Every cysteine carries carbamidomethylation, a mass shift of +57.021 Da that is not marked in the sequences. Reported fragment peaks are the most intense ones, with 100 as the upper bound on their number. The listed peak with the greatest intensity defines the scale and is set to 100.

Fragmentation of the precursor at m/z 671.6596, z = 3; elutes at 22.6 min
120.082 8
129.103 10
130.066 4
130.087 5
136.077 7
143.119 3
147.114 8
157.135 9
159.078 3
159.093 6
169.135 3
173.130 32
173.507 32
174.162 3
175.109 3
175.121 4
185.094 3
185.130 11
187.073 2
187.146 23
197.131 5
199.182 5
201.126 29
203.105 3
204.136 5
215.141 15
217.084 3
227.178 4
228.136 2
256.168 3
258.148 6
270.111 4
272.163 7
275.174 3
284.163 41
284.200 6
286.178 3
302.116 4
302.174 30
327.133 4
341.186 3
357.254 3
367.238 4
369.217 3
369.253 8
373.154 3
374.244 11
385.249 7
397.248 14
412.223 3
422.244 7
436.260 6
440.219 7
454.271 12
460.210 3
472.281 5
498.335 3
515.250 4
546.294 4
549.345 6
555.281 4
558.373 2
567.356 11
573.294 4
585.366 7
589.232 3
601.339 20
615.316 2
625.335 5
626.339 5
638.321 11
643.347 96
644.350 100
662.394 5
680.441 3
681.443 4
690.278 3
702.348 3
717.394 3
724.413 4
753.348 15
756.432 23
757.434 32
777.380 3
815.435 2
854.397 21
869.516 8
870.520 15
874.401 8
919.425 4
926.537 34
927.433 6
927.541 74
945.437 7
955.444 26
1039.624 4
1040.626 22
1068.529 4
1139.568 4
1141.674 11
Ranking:
* IATTGEWDALTTDSEFQK (almost certain, 99%)
Modified residues: none | Precursor error: +9.7 ppm | Bond coverage: 12 of 17 | Protein match: Pyruvate decarboxylase isozyme 3 (PDC6, P26263) | Position in protein: 512-529 | Order not shown by the fragments: I1-A2, T4-E6, W7-D8, S14-E15
Annotated peaks: y1 (147.114), y2 (275.174), y3 (422.244), y5 (638.321), y6 (753.348), y7 (854.397), y8 (955.444), y9 (1068.529), y10 (1139.568), b2 (185.130), b3 (286.178), b6 (573.294), b8 (874.401), b9 (945.437), y1-H2O (129.103), y1-NH3 (130.087), y2-NH3 (258.148), b4-H2O (369.217), b6-H2O (555.281), b9-H2O (927.433), a2 (157.135), immonium F (120.082), immonium W (159.093)
Apparently also in the isolation window: SLTIGLIPGDGIGK (2+), giving b2 (201.126), y2 (204.136), b3 (302.174), y4 (374.244), b5 (472.281), y6 (546.294), b6 (585.366), y7 (643.347), y8 (756.432), y9 (869.516), y10 (926.537), y11 (1039.624)

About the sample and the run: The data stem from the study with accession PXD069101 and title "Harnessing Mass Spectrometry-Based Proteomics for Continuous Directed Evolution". Organism: Saccharomyces cerevisiae. Recorded for this sample: method: nano C18 LC, Orbitrap Fusion DDA, label-free. The proteins had been digested by trypsin. Fragmentation method: HCD.